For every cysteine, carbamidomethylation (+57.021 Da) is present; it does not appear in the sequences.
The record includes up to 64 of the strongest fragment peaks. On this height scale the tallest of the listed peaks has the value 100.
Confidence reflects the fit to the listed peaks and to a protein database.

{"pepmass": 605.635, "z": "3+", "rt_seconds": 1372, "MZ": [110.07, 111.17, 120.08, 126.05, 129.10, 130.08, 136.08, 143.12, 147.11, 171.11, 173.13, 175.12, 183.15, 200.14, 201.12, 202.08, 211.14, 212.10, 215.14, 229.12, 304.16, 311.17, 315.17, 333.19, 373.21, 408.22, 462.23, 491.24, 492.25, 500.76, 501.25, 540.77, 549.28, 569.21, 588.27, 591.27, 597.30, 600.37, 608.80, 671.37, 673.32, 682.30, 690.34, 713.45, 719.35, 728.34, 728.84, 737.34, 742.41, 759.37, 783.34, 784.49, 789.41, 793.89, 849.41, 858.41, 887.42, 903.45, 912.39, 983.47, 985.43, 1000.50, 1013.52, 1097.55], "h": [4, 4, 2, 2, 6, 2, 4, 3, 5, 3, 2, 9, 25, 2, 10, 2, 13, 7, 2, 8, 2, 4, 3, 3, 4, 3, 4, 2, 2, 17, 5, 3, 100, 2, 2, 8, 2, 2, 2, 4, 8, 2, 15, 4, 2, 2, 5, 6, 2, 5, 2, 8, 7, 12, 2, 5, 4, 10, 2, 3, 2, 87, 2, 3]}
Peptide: VELQEEEQLQREER
Match confidence: very likely, 90%
Mods: none
Elemental formula: C74H123N23O30
Calculated monoisotopic mass: 1813.8806 Da
Matched intensity: 15%
Bond coverage: 9 of 13
Protein: Trichohyalin (TCHH, A0A3Q1LZM5)
Position in protein: 400-413
Species: Bos taurus
Peak identities:
| m/z | ion |
|---|---|
| 175.12 | y1 |
| 201.12 | a2 |
| 229.12 | b2 |
| 304.16 | y2 |
| 608.80 | y9++ |
| 673.32 | y10++ |
| 728.34 | b6 |
| 728.84 | y11-NH3++ |
| 737.34 | y11++ |
| 793.89 | y12++ |
| 849.41 | y13-H2O++ |
| 858.41 | y13++ |
| 985.43 | b8 |
Probably mixed in: LPPNVVEESAR, 2+, precursor 605.82. Ions: b2 211.14, y3 333.19, y4 462.23, y5 591.27, y6 690.34, y7 789.41, y8 903.45, y9 1000.50, y10 1097.55

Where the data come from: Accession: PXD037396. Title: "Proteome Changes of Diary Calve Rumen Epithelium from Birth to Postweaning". Derived from Bos taurus. Conditions of this sample: strain: Holstein; material: rumen epithelium. Proteins were digested with trypsin. Instrument used: Q Exactive HF. Fragmentation used: HCD.